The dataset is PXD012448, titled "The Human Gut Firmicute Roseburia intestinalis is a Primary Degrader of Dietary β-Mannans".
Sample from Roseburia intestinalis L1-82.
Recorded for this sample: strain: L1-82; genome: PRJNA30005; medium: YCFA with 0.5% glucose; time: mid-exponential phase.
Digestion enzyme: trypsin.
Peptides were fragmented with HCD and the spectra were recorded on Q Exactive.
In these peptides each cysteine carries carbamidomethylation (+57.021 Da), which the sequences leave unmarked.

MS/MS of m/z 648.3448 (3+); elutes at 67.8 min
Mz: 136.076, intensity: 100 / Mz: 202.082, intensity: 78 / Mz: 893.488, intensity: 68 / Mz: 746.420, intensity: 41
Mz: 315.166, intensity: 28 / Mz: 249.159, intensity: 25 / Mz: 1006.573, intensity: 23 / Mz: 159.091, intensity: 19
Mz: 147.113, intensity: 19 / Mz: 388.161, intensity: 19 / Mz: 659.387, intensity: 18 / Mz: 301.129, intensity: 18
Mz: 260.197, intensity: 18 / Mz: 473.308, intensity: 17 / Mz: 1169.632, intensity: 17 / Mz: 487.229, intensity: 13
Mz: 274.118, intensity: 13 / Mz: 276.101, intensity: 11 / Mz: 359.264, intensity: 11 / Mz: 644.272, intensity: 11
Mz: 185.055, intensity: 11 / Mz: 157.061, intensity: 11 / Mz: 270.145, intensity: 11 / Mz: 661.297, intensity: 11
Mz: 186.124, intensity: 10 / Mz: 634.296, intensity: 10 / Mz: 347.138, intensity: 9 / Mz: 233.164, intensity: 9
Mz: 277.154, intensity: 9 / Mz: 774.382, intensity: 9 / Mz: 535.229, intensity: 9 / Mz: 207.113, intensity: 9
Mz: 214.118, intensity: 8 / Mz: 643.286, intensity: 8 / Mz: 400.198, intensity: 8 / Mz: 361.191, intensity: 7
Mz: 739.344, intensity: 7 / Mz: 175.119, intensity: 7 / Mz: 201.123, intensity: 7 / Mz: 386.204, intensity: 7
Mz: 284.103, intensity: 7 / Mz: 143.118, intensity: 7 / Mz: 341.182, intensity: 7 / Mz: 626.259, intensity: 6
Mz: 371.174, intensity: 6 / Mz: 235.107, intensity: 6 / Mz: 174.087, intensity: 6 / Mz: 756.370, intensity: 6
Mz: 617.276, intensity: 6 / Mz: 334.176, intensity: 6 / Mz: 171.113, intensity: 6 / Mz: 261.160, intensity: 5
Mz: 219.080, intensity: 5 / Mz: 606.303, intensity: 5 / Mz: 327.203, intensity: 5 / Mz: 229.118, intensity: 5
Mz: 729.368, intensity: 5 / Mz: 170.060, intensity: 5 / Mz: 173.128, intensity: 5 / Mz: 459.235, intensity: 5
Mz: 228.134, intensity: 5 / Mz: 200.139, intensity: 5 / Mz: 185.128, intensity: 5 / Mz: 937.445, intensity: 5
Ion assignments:
mz,ion
147.113,y1 +K
260.197,y2 +L
359.264,y3 +V
473.308,y4 +N
659.387,y5 +W
746.420,y6 +S
893.488,y7 +F
1006.573,y8 +I
1169.632,y9 +Y
202.082,b2 +SN
315.166,b3 +L
386.204,b4 +A
661.297,b7 +SMG
774.382,b8 +I
937.445,b9 +Y
185.055,b2-NH3
643.286,b7-H2O
644.272,b7-NH3
756.370,b8-H2O
174.087,a2
143.118,internal GI-CO
171.113,internal GI
185.128,internal LA
186.124,internal NV-CO
200.139,internal NL-CO
207.113,internal FS-CO
214.118,internal NV
219.080,internal SM
228.134,internal NL
233.164,internal IF-CO
235.107,internal FS
249.159,internal IY-CO
261.160,internal IF
274.118,internal SW
276.101,internal SMG
277.154,internal IY
301.129,internal WN
327.203,internal NVL
334.176,internal GIY
347.138,internal ASMG
388.161,internal SWN
400.198,internal WNV
487.229,internal SWNV
535.229,internal FSWN
136.076,Imm-Y
159.091,Imm-W
Assignment: SNLASMGIYIFSWNVLK
Estimated probability: 0.99
Formula: C91H139N21O24S
Calculated monoisotopic mass: 1942.0023 Da
Precursor mass error: +5.3 ppm
Backbone bonds with an ion: 13 of 16
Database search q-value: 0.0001
Observed mass: 1942.013 Da
Order not fixed by the main ion series: S1-N2, S5-G7